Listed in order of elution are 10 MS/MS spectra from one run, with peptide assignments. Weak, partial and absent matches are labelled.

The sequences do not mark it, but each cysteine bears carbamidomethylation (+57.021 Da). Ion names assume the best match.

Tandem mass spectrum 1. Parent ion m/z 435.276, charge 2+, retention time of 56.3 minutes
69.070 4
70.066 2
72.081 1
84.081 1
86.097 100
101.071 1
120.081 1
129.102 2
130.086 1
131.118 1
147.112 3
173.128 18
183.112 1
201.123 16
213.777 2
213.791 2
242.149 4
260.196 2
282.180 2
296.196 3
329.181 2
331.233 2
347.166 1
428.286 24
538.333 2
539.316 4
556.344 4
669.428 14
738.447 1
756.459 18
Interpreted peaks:
y1	147.112
y2	260.196
y6	669.428
b2	201.123
y1-H2O	129.102
y1-NH3	130.086
b2-H2O	183.112
a2	173.128
Imm-P	70.066
Imm-V	72.081
Imm-K-NH3	84.081
Imm-L/I	86.097
Ranked matches:
  VTKSPPLK 0.25
  anything else 0.75

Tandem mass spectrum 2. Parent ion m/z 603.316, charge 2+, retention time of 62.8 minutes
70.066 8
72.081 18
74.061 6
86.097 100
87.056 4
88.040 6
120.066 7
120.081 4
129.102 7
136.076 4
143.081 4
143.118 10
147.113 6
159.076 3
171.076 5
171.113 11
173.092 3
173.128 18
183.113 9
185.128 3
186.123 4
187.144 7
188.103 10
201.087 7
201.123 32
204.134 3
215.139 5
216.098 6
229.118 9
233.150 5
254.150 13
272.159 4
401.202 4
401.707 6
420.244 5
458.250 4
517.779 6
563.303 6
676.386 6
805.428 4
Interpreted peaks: none
Ranked matches: no reliable match

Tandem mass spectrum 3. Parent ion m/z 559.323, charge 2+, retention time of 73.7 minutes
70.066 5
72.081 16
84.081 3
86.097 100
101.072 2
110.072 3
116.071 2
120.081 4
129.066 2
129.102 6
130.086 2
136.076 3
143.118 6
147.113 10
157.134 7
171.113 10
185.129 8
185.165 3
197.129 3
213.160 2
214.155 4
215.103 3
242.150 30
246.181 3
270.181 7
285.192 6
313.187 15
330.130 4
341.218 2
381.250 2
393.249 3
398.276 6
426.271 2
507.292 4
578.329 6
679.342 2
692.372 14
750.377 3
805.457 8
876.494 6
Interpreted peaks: none
Ranked matches: not identified

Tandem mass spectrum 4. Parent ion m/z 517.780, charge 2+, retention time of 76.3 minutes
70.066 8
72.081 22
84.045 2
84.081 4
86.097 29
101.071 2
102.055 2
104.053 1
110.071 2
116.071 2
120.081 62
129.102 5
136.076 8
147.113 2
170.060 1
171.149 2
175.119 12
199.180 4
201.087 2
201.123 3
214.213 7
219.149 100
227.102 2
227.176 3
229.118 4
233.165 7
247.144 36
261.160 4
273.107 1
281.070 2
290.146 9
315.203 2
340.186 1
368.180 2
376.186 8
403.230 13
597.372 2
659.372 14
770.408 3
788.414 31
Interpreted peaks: none
Ranked matches: unidentified

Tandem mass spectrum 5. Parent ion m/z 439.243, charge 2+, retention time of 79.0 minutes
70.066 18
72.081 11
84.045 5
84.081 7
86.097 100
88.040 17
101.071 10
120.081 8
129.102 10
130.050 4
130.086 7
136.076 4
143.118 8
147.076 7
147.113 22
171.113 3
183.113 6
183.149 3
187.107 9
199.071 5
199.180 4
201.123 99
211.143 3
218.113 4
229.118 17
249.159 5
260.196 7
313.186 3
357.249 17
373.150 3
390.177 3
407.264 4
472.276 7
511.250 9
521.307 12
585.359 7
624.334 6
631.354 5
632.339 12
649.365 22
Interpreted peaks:
y1	147.113
y5	521.307
y6	649.365
b2	229.118
y1-H2O	129.102
y1-NH3	130.086
y6-NH3	632.339
a2	201.123
Imm-V	72.081
Imm-E-H2O	84.045
Imm-K-NH3	84.081
Imm-Q	101.071
Imm-F	120.081
Ranked matches:
  EVQAFGVK 0.60
  anything else 0.40

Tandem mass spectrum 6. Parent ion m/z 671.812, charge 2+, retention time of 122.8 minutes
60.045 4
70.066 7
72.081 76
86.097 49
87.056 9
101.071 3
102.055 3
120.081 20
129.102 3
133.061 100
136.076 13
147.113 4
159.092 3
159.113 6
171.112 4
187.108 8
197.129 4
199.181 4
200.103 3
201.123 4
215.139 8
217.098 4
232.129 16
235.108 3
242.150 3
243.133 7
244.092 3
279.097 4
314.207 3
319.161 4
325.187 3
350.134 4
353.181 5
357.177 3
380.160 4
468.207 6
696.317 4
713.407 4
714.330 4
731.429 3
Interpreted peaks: none
Ranked matches: unidentified

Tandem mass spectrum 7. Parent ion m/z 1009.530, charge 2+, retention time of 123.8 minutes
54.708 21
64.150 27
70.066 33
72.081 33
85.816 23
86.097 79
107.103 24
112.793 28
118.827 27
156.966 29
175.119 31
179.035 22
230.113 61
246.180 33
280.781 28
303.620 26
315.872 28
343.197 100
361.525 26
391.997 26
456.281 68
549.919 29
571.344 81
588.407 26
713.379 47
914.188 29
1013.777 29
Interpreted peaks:
y2	246.180
y5	571.344
b2	230.113
b3	343.197
b4	456.281
Imm-P	70.066
Imm-V	72.081
Imm-L/I	86.097
Ranked matches:
  TQLLLSM(+15.99)GIQCWPDLVK 0.70
  anything else 0.30

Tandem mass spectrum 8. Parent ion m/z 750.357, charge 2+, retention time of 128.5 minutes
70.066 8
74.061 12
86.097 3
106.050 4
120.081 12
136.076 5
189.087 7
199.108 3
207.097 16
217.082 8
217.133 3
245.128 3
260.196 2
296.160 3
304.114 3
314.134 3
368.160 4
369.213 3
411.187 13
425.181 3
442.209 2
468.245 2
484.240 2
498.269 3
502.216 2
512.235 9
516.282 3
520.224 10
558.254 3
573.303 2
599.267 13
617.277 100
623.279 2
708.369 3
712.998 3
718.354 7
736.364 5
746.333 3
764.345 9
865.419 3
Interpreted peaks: none
Ranked matches: no peptide assigned

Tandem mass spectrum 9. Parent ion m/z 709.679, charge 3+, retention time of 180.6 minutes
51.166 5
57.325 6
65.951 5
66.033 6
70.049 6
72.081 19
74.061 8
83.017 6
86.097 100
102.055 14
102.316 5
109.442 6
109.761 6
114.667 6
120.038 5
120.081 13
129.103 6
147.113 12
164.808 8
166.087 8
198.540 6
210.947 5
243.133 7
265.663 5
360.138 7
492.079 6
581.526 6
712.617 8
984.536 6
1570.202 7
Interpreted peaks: none
Ranked matches: no peptide assigned

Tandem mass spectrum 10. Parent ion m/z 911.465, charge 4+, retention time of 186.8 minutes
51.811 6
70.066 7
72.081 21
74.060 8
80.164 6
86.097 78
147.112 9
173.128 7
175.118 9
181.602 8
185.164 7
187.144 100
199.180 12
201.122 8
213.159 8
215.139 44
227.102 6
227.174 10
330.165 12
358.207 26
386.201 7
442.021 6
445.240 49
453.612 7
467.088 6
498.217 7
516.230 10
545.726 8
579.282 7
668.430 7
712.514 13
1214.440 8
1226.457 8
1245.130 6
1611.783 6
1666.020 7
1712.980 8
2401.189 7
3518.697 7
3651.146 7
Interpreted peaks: none
Ranked matches: no reliable match

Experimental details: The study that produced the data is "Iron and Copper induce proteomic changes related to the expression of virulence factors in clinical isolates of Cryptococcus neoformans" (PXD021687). Sample origin: Cryptococcus neoformans VNI. The sample: strain: clinical isolate 2807 (VNI); material: cytoplasmic protein extract of yeast cells; medium: minimal medium. The protease here was trypsin. These spectra were measured on Q Exactive HF.